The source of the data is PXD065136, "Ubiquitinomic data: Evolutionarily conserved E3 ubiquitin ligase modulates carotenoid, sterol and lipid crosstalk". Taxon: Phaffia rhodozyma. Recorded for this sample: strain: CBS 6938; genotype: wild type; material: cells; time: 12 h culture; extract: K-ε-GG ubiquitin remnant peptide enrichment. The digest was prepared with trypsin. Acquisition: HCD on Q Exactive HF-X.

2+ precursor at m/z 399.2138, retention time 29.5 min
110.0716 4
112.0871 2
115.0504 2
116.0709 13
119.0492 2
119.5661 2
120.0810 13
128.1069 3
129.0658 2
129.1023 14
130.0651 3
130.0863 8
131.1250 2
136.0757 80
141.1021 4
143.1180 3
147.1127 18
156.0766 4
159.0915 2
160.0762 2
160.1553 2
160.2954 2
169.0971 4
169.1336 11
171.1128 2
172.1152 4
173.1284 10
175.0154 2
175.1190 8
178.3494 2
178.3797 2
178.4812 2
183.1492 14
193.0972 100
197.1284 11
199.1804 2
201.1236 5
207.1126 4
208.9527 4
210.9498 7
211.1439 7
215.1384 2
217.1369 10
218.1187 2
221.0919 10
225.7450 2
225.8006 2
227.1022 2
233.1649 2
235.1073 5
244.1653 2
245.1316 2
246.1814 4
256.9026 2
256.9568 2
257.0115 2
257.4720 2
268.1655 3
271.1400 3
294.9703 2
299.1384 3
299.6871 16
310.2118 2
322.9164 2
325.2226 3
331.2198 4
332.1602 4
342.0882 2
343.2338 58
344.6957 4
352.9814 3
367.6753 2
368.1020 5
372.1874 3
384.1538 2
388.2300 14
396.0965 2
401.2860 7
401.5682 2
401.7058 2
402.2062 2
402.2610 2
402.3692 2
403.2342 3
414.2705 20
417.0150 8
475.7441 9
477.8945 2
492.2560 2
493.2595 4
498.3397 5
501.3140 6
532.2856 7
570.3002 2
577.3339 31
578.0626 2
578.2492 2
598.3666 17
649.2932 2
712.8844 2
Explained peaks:
m/z 147.1127: y1 +K
m/z 246.1814: y2 +V
m/z 343.2338: y3 +P
m/z 414.2705: y4 +A
m/z 577.3339: y5 +Y
m/z 221.0919: b2 +GY
m/z 384.1538: b3 +Y
m/z 129.1023: y1-H2O
m/z 130.0863: y1-NH3
m/z 325.2226: y3-H2O
m/z 193.0972: a2
m/z 141.1021: internal AP-CO
m/z 169.0971: internal AP
m/z 169.1336: internal PV-CO
m/z 197.1284: internal PV
m/z 207.1126: internal YA-CO
m/z 235.1073: internal YA
m/z 268.1655: internal APV
m/z 332.1602: internal YAP
m/z 136.0757: immonium Y
Hits:
1. GYYAPVK (fairly high)
Formula: C39H56N8O10; Theoretical neutral mass: 796.4119 Da; Organism: Phaffia rhodozyma; Measured neutral mass: 796.413 Da